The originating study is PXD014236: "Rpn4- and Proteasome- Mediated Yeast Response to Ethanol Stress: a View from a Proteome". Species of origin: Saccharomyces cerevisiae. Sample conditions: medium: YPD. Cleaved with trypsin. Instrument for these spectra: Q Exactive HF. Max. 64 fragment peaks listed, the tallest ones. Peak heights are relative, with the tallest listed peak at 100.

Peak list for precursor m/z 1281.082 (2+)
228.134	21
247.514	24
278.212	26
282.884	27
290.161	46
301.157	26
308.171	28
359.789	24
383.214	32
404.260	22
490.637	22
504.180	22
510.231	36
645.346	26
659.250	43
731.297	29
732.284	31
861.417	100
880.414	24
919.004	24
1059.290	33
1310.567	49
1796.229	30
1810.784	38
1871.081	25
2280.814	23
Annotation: 383.214 = y3 +AHR | 645.346 = y5 +YV | 861.417 = y7 +SE | 1310.567 = y11 | 1810.784 = y15 | 308.171 = b3 +GLH | 510.231 = b5 +SD | 880.414 = b8 +QIE | 290.161 = b3-18
Candidates, best first:
- GLHSDQIEEELGYNDSEYVAHR 0.90
Explained intensity: 46%
Neutral mass: 2560.149 Da
Residues the ladder does not order: G1-H3, S4-D5, Q6-I7, E9-L11, G12-D15, S16-E17, Y18-V19, A20-R22